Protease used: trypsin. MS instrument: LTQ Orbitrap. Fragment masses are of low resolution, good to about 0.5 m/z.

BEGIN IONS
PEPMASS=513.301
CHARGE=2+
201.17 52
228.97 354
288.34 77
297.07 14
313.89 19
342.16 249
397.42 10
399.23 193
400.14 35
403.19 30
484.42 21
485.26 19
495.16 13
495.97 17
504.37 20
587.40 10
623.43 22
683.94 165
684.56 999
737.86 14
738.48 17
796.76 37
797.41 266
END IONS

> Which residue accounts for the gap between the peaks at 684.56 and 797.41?
The match is leucine or isoleucine (L/I): gap 112.85, residue mass 113.08.

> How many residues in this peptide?
9 residues long.

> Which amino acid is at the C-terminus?
Arginine, written R.

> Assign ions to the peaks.
201.17 a2; 228.97 b2; 288.34 y2; 342.16 b3; 399.23 y7^2+; 403.19 y3; 623.43 b6; 684.56 y6; 738.48 b7; 797.41 y7

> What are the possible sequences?
VEIPAIDLR [very high]

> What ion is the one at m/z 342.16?
m/z 342.16 represents b3, namely the first 3 residues (VEI), charge 1+.

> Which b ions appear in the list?
b2, b3, b6 and b7.

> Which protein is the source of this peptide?
2-oxoglutarate-dependent dioxygenase DAO (DAO, Q7XKU5), residues 2 to 10.